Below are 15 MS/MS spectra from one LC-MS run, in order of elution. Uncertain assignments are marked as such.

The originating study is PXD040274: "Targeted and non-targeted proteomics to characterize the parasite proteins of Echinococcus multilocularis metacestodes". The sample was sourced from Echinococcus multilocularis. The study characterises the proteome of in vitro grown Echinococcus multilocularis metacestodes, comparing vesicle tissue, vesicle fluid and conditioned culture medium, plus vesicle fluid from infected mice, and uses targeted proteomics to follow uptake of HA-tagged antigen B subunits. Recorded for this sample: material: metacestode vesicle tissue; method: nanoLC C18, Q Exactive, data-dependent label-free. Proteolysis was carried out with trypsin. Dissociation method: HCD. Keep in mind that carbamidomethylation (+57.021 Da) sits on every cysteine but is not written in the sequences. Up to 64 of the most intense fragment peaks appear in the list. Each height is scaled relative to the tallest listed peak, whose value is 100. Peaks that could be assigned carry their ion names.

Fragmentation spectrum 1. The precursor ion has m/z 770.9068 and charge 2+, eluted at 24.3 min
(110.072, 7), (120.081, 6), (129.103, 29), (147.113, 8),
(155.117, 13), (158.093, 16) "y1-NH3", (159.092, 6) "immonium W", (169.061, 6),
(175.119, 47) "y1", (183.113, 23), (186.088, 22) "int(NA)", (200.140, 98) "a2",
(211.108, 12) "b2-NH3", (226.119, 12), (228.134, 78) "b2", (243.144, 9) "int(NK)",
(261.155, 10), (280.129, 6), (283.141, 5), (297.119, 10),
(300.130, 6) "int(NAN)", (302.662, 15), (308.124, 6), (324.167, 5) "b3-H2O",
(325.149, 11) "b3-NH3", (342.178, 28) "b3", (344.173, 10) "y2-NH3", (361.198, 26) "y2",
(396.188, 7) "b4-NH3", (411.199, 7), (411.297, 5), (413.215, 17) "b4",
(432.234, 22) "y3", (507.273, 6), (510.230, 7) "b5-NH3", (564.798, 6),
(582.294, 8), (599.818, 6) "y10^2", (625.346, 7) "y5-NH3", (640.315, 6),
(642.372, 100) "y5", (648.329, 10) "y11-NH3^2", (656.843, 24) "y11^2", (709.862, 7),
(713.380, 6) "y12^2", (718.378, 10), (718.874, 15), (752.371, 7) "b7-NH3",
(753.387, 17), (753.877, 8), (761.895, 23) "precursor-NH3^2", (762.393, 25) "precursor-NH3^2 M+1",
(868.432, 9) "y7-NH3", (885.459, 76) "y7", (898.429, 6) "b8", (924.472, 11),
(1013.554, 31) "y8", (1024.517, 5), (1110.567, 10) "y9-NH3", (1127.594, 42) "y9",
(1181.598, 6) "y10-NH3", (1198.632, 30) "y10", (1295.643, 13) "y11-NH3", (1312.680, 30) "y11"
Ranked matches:
- NLNANKNEPLAWR as its M+1 isotope	0.99
Formula: C67H106N22O20 | Intensity explained: 77% | Organism: Echinococcus multilocularis | Precursor neutral mass: 1539.799 Da (M+1 peak)

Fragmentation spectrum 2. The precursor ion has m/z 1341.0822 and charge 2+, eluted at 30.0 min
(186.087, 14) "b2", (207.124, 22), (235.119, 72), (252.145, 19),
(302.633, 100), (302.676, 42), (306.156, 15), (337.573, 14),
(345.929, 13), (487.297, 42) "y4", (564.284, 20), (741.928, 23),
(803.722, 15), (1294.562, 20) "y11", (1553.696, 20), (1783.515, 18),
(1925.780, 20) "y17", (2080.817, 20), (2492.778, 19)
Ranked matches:
- ANTPHAYLSGDCVECMANSDNVVR as its M+1 isotope	0.60
Precursor neutral mass: 2680.150 Da (M+1 peak)

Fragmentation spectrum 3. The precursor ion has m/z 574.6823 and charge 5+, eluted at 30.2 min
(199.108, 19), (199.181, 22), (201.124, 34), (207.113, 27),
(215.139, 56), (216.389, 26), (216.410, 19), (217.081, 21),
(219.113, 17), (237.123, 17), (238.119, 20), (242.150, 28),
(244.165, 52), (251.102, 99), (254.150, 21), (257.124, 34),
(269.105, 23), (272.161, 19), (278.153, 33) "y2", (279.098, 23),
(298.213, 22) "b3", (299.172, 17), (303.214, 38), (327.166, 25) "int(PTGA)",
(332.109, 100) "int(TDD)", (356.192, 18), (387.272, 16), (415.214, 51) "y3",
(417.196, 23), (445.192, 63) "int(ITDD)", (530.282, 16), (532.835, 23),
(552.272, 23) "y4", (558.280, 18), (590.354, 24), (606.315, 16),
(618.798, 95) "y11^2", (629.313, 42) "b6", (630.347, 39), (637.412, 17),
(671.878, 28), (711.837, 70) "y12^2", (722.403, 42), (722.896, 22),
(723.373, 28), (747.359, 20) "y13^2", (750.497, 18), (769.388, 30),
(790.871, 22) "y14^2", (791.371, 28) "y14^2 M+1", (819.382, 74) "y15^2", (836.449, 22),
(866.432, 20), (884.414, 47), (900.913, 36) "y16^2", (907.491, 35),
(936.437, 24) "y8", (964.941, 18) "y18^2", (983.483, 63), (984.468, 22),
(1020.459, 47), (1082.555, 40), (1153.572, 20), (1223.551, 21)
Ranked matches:
- AIITDDIPTGAYGSAWGSRPSAEHHMK as its M+1 isotope	0.99
Formula: C125H190N36O40S | Intensity explained: 36% | Organism: Echinococcus multilocularis | Precursor neutral mass: 2868.375 Da (M+1 peak)

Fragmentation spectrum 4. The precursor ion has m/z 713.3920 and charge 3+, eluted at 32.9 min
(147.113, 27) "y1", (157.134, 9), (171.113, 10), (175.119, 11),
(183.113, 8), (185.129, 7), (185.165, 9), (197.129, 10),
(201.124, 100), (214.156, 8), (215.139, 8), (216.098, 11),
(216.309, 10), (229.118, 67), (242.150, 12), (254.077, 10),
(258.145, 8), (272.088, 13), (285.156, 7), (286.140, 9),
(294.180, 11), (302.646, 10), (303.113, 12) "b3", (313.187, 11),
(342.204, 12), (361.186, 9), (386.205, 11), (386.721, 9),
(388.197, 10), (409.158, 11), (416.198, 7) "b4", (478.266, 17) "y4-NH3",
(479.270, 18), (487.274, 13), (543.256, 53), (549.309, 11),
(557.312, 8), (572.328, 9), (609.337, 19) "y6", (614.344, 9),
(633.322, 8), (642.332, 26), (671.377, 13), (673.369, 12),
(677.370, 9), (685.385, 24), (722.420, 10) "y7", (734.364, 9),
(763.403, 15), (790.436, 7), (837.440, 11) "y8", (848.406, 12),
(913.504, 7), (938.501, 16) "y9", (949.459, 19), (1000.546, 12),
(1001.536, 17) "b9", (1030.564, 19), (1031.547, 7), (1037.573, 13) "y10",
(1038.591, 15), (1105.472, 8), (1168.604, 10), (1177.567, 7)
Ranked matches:
- MGNLVKPNFVVTDLGGGKYK as its M+1 isotope	0.90
Formula: C97H157N25O27S | Intensity explained: 16% | Organism: Echinococcus multilocularis | Precursor neutral mass: 2137.154 Da (M+1 peak)

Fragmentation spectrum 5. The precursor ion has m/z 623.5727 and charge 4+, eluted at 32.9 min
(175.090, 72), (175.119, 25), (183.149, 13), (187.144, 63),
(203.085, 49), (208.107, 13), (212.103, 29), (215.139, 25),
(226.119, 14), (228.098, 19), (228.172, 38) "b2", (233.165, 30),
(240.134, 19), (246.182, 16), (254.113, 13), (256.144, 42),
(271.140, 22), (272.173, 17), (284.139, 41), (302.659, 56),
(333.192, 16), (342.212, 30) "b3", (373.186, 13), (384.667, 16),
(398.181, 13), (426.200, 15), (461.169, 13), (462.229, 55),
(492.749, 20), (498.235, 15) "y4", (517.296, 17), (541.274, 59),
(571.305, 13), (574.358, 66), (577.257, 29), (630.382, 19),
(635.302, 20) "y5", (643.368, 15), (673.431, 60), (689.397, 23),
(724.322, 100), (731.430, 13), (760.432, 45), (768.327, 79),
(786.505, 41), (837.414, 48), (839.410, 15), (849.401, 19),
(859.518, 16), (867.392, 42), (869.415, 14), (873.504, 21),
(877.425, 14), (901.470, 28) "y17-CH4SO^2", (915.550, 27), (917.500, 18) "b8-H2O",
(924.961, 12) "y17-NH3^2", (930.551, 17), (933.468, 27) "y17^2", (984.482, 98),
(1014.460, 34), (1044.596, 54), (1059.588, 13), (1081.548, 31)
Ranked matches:
- VKNPWPNVDAHSGVLLQHFGM[Oxidation]K as its M+1 isotope	0.35
Precursor neutral mass: 2490.262 Da (M+1 peak)

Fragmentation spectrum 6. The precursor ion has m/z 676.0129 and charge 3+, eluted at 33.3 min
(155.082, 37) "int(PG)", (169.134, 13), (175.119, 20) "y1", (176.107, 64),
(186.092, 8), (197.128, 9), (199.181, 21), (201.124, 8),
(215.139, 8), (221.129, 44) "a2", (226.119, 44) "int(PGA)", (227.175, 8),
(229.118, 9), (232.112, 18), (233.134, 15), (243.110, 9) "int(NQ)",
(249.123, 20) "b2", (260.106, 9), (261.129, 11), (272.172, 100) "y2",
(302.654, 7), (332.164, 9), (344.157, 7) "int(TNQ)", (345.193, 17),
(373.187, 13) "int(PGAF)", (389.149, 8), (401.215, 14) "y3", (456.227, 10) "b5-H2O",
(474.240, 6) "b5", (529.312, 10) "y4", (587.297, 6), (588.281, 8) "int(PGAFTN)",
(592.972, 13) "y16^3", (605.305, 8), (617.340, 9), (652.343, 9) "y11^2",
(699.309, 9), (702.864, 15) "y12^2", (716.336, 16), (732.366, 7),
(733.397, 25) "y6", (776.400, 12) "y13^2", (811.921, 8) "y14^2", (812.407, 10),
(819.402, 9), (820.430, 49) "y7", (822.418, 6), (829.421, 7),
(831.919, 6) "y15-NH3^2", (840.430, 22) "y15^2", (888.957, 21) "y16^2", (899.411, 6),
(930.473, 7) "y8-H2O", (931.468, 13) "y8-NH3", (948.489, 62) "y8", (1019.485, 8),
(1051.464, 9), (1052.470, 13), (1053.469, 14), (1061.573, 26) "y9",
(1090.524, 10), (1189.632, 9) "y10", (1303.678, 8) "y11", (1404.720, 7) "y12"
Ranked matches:
- FTPGAFTNQIQSGFKEPR as its M+1 isotope	0.99
Formula: C92H137N25O27 | Intensity explained: 63% | Organism: Echinococcus multilocularis | Precursor neutral mass: 2025.017 Da (M+1 peak)

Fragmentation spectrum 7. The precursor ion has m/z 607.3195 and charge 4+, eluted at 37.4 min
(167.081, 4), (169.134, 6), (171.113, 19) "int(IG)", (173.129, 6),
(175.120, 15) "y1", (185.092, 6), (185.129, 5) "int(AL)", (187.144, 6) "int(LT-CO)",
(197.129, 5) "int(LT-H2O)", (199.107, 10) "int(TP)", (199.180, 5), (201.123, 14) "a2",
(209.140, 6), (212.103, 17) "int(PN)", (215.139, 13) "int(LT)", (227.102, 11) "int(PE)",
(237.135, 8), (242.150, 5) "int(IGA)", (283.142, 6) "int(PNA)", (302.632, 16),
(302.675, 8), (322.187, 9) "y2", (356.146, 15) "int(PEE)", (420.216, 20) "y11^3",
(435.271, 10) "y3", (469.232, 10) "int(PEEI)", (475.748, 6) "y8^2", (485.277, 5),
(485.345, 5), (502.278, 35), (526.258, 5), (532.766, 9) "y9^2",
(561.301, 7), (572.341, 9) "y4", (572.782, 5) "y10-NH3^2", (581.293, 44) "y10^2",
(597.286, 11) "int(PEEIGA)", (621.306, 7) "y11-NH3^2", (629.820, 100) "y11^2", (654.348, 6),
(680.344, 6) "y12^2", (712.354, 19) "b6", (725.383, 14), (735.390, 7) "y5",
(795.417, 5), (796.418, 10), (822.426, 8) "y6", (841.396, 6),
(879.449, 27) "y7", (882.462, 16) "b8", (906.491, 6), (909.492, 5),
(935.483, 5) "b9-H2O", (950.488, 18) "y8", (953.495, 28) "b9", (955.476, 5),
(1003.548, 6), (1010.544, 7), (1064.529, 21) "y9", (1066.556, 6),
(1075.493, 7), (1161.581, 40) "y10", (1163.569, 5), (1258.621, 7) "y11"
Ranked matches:
- DLKPEEIGALTPPNAGSYHLFR as its M+1 isotope	0.99
Formula: C110H169N29O33 | Intensity explained: 74% | Organism: Echinococcus multilocularis | Precursor neutral mass: 2425.249 Da (M+1 peak)

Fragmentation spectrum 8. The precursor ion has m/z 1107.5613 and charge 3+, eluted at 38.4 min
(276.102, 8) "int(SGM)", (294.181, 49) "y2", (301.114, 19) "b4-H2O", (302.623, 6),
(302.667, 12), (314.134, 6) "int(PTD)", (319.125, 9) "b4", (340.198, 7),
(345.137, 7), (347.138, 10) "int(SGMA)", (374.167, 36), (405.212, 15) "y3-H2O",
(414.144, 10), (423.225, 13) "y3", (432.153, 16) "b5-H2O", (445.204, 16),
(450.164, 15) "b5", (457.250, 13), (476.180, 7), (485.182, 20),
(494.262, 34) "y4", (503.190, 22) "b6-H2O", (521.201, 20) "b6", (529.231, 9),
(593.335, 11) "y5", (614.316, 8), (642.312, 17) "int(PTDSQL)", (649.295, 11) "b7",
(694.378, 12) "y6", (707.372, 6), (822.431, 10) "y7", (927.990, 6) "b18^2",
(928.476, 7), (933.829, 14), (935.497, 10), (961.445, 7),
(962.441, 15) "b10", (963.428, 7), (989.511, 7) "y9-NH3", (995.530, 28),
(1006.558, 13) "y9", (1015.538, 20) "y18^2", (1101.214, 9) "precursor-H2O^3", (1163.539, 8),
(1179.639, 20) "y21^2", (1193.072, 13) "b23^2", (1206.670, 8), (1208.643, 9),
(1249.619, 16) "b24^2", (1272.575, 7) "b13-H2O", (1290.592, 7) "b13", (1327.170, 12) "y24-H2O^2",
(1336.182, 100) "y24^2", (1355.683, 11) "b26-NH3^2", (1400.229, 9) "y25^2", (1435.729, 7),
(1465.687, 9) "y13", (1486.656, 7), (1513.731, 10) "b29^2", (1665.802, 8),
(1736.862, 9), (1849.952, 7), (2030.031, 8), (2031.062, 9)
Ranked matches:
- SSSGMAKPTDSQLPVVLRPCSDAIQTVAEFK as its M+1 isotope	0.99
Formula: C142H235N39O48S2 | Intensity explained: 65% | Organism: Echinococcus multilocularis | Precursor neutral mass: 3319.662 Da (M+1 peak)

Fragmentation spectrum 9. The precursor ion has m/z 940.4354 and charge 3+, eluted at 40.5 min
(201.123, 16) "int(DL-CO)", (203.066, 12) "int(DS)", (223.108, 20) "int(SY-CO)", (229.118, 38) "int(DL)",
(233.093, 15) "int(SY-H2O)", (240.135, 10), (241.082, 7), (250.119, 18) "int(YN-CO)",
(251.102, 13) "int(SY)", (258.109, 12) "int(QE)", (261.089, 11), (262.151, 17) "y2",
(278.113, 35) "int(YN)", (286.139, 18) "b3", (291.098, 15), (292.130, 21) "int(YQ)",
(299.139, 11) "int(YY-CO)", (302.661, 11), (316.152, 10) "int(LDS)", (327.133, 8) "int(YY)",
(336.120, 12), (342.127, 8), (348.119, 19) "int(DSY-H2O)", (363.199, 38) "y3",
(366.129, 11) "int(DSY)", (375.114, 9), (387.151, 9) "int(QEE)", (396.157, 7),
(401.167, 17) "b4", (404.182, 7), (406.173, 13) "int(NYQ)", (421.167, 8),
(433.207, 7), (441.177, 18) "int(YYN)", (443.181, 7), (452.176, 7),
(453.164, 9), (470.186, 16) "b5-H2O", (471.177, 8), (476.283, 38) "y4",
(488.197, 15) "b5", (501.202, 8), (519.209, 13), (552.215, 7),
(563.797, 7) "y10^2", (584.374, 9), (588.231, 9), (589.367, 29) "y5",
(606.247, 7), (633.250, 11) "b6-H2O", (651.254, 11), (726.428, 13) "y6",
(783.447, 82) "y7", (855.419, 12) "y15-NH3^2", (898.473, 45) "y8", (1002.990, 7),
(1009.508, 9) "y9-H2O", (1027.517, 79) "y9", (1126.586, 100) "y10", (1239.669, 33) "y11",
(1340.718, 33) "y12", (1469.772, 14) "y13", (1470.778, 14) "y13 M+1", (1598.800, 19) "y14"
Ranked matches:
- GDLDSYYNYQEETIVEDGHLLTSR as its M+2 isotope	0.90
- GDLDSYYN[Deamidated]YQEETIVEDGHLLTSR as its M+1 isotope	0.05
Either deamidation, or the instrument picked a heavier isotope.
Formula: C122H181N31O46 | Intensity explained: 82% | Organism: Echinococcus multilocularis | Precursor neutral mass: 2818.284 Da (M+2 peak)

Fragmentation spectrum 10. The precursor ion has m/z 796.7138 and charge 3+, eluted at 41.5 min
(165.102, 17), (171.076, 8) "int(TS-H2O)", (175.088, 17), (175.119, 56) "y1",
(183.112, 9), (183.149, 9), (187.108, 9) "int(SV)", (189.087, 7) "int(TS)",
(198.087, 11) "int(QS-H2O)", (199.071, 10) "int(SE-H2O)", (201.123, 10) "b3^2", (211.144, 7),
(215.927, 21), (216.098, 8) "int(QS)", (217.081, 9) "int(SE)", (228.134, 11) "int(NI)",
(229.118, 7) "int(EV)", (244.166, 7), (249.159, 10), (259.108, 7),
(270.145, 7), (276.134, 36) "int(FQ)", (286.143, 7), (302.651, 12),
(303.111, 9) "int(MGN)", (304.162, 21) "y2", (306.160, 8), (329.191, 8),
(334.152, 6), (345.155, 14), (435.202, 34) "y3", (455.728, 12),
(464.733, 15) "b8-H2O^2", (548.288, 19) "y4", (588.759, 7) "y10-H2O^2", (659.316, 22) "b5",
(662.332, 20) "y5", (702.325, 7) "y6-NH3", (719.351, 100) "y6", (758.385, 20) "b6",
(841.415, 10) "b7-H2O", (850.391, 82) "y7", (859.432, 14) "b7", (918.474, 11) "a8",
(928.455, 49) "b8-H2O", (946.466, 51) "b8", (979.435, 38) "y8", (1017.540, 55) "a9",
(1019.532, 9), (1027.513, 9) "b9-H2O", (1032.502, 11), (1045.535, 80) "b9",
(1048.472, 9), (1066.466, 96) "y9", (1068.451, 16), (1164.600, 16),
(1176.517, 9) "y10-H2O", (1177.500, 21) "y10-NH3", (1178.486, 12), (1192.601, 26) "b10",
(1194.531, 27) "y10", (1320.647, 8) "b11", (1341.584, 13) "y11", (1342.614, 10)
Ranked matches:
- MIREEVTSVFQSEMGNIMER as its M+2 isotope	0.99
Formula: C99H164N28O34S3 | Intensity explained: 80% | Organism: Echinococcus multilocularis | Precursor neutral mass: 2387.120 Da (M+2 peak)

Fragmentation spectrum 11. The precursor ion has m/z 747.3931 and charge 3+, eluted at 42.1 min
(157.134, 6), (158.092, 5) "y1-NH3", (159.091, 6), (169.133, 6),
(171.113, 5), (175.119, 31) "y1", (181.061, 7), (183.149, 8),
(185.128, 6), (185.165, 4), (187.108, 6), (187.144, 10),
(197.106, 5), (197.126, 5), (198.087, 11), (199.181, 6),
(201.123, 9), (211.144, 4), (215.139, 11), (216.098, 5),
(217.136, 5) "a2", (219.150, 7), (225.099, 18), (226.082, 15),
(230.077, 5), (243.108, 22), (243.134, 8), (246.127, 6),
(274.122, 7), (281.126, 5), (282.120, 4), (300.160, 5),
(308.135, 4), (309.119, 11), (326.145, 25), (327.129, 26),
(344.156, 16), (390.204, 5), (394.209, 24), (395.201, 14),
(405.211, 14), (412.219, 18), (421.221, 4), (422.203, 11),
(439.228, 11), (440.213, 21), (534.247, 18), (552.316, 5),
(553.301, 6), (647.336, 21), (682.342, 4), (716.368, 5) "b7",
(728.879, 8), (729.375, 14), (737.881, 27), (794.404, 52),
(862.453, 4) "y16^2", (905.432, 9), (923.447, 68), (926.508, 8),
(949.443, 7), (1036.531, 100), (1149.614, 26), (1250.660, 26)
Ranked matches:
- MLSPSLSVYDVSVSQSVTALR as its M+1 isotope	0.45
Precursor neutral mass: 2239.157 Da (M+1 peak)

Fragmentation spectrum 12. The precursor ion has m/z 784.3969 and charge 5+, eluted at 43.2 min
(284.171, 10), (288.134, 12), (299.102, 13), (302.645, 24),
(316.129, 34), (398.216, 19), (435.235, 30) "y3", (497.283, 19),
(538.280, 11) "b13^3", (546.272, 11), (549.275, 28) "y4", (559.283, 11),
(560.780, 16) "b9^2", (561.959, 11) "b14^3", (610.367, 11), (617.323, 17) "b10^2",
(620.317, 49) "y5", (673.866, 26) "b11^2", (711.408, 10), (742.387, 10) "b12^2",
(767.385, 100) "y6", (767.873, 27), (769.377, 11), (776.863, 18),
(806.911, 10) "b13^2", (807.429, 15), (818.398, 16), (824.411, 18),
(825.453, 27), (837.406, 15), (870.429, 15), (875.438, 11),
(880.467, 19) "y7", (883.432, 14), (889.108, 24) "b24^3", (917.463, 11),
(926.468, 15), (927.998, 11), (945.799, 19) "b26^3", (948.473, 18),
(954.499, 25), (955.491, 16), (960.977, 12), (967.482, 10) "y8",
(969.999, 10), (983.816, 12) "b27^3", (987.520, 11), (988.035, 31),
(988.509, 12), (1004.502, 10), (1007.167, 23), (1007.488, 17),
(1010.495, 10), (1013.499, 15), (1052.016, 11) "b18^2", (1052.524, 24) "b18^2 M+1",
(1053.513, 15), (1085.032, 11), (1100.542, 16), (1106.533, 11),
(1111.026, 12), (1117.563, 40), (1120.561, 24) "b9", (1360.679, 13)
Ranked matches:
- RRFDALTMELLHEAAYGQHPDGVGLGNSLFANPYR as its M+2 isotope	0.85
Formula: C174H263N51O51S | Intensity explained: 38% | Organism: Echinococcus multilocularis | Precursor neutral mass: 3916.948 Da (M+2 peak)

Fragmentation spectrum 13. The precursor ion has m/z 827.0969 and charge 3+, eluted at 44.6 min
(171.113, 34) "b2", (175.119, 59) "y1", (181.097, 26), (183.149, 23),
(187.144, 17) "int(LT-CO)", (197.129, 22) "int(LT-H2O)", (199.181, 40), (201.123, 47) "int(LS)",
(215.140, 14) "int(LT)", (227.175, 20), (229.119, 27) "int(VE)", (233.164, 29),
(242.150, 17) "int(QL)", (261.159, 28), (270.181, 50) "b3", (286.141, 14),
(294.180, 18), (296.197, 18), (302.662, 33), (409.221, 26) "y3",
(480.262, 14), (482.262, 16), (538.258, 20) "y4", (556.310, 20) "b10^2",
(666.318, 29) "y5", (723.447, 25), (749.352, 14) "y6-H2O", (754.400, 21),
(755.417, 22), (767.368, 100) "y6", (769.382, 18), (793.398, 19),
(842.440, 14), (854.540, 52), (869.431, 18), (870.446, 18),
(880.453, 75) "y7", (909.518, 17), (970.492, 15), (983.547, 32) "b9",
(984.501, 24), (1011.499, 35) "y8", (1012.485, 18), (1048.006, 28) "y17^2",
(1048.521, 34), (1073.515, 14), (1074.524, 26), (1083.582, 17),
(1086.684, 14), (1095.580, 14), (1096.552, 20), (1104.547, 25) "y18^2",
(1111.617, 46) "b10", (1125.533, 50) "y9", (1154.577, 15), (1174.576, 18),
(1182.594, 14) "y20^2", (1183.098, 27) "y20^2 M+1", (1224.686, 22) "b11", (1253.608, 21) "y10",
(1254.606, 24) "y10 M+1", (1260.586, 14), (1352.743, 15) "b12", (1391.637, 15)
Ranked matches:
- IGVLSERVEQLQNMLTQESFR as its M+2 isotope	0.95
Formula: C106H177N31O35S | Intensity explained: 54% | Organism: Echinococcus multilocularis | Precursor neutral mass: 2478.269 Da (M+2 peak)

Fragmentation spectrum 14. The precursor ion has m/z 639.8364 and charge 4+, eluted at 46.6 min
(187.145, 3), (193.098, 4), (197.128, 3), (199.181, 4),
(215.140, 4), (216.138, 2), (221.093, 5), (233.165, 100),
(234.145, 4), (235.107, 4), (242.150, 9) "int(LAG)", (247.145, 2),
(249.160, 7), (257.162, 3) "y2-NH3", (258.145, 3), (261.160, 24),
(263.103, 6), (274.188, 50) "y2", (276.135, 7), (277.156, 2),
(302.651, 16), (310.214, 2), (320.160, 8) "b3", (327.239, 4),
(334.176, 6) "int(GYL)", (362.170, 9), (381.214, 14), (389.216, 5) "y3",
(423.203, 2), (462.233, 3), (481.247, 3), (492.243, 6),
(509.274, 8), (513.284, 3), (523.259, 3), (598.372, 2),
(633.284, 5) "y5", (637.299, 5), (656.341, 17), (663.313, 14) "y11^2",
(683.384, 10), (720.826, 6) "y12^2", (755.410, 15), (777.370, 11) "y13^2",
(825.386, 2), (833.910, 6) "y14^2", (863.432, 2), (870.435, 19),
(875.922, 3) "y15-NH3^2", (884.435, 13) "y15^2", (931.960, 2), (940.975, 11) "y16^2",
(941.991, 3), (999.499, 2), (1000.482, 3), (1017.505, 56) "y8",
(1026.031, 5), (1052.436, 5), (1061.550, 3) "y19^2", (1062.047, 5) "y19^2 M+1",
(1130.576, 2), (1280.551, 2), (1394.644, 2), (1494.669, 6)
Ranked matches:
- VGYLAGILTLLDNGHRIDEDDVR as its M+2 isotope	0.99
Formula: C111H180N32O37 | Intensity explained: 37% | Organism: Echinococcus multilocularis | Precursor neutral mass: 2555.316 Da (M+2 peak)

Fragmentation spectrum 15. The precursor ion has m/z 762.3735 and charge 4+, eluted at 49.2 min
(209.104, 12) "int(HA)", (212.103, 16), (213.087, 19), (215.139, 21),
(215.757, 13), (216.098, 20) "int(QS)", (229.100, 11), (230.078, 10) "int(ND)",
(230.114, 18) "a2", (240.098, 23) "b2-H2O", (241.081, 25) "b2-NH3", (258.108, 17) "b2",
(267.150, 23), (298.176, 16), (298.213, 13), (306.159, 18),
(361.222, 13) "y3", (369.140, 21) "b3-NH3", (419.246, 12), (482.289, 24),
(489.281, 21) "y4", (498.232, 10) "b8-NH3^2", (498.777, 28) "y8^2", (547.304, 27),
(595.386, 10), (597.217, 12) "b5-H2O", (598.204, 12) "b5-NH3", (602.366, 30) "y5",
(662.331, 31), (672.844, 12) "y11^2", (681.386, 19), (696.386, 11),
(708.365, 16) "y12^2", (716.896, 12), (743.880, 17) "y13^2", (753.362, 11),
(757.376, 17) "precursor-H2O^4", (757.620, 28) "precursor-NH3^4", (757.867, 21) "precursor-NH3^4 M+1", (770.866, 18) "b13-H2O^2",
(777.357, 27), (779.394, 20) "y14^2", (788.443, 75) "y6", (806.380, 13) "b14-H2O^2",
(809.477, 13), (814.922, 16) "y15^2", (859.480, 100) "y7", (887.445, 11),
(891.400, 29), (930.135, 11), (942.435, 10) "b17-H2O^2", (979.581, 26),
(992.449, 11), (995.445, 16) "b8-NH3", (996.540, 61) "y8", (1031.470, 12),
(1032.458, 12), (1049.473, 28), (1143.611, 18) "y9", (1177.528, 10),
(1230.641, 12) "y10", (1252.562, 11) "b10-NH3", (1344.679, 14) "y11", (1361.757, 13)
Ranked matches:
- QEQNDQLRQEFAAAANSFHAWLQSVR as its M+2 isotope	0.85
Formula: C132H198N42O42 | Intensity explained: 60% | Organism: Echinococcus multilocularis | Precursor neutral mass: 3045.465 Da (M+2 peak)